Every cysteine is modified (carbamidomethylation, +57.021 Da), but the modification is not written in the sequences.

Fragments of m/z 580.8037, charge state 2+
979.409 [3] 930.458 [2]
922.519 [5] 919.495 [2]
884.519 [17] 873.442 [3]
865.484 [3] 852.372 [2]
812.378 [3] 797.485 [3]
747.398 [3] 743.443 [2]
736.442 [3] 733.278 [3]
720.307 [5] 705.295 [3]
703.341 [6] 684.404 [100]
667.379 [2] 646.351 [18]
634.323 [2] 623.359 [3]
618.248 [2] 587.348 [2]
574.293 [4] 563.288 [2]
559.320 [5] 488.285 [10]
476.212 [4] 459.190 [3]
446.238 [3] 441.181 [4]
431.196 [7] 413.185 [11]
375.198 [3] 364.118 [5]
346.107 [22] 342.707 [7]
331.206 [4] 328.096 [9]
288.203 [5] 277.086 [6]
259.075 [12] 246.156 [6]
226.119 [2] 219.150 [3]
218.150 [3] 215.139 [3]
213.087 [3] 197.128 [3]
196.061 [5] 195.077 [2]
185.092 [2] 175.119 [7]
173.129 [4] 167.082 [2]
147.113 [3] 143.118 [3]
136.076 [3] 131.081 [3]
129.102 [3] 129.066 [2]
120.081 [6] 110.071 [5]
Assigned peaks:
mz,ion
175.119,y1
246.156,y2
375.198,y3
488.285,y4
587.348,y5
684.404,y6
342.707,y6^2
797.485,y7
884.519,y8
277.086,b2
364.118,b3
667.379,y6-17
213.087,b2-64
259.075,b2-18
346.107,b3-18
459.190,b4-18
197.128,PV internal
Candidates:
- EM[+15.9949]SIPVLEAR: 99%
Formula: C49H85N13O17S
Explained intensity: 53%
Bond coverage: 8 of 9
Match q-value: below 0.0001
Neutral mass: 1159.593 Da
Probably mixed in: GALRPQLEGLEQDVGR (3+), giving b2 129.066, y3 331.206, y4 446.238, y5 574.293, b6 623.359, y6 703.341, b7 736.442, b8 865.484, y8 873.442

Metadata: Sample species: Scophthalmus maximus. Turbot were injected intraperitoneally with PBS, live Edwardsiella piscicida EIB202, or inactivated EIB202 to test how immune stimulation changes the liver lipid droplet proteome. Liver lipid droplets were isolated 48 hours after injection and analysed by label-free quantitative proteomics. Sample conditions: material: liver lipid droplets; time: 48 hours post-injection; treatment: PBS injection (control). Protease: trypsin. MS/MS on Q Exactive HF, fragmentation by HCD.